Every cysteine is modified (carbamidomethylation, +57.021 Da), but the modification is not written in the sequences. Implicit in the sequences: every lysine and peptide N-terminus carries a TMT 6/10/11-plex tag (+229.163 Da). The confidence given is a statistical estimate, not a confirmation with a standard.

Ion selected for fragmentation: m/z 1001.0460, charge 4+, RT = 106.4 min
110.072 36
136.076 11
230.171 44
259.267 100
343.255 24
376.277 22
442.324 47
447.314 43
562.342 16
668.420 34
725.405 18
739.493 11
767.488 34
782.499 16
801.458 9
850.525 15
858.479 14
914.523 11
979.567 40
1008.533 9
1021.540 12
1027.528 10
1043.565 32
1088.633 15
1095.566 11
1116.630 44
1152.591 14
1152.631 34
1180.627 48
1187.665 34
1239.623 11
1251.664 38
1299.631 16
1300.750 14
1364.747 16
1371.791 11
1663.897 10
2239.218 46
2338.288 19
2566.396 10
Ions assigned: y1 +K = 376.28 | y2 +A = 447.31 | y3 +D = 562.34 | y4 +Y = 725.41 | y7 +PSW = 1095.57 | y8 +G = 1152.59 | y9 +S = 1239.62 | y16 = 2239.22 | y17 +V = 2338.29 | y19 +LD = 2566.40 | b1 +L = 343.26 | b2 +V = 442.32 | b4 +PE = 668.42 | b5 +V = 767.49 | b6 +M[Oxidation] = 914.52 | b7 +E = 1043.57 | b8 +H = 1180.63 | b9 +A = 1251.66 | b10 +L = 1364.75 | b13 +ALD = 1663.90 | b6-CH4SO = 850.53 | b7-CH4SO = 979.57 | b8-CH4SO = 1116.63 | b9-CH4SO = 1187.67 | b10-CH4SO = 1300.75 | b11-CH4SO = 1371.79 | a5 = 739.49 | a8 = 1152.63 | int(PLKVD) = 782.50 | immonium H = 110.07 | immonium Y = 136.08 | tag ion = 230.17
Proposed sequence: LVPEVM[Oxidation]EHALALDVPLKVDFASGPSWYDAK (prob. 0.99)
Modifications: oxidation on M6
Molecular formula: C177[13C]12H293N38[15N]3O51S
Calculated monoisotopic mass: 4000.1628 Da
Mass error: -2.0 ppm
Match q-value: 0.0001
Protein: DNA polymerase I (polA, O34996)
Species: Bacillus subtilis
Order taken from the database: P3-E4, L12-D13, P15-A21, P24-W26

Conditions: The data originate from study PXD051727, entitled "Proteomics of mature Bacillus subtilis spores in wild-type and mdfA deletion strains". The sample under study is from Bacillus subtilis PY79. Sample details: strain: PY79; material: mature spores; extract: high pH reversed-phase peptide fraction; fraction: 6. The protein sample was treated with trypsin for digestion. For these measurements the instrument was Orbitrap Fusion.